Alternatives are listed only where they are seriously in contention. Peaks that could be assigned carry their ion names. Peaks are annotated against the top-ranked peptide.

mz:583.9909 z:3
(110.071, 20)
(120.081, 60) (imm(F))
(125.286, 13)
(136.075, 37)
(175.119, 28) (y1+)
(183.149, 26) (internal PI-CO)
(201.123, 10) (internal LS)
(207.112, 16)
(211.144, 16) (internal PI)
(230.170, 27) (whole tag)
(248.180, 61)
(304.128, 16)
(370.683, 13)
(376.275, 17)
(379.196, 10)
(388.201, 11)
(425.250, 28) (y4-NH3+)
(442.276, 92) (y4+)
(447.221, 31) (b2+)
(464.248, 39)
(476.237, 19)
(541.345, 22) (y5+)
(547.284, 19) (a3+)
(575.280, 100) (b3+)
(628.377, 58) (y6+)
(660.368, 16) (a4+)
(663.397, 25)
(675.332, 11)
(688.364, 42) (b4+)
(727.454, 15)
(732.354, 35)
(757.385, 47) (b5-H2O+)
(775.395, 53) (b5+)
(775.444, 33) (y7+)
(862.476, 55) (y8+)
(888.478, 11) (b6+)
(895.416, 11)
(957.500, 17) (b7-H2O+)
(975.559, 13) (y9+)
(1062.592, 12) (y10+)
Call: [TMT6plex]-GC[Carbamidomethyl]QLSLSFSVPIGR
Conf.: 0.99
Formula: C74[13C]4H129N20[15N]O22S; Precursor error: +3.6 ppm; Matched intensity: 69%; Cleavages seen: 10 of 13; Protein's organism: Gadus morhua

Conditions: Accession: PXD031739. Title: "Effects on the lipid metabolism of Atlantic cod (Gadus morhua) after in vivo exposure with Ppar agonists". Sample from Gadus morhua. The protein sample was treated with trypsin for digestion. Fragment spectra were generated by HCD and measured on Q Exactive.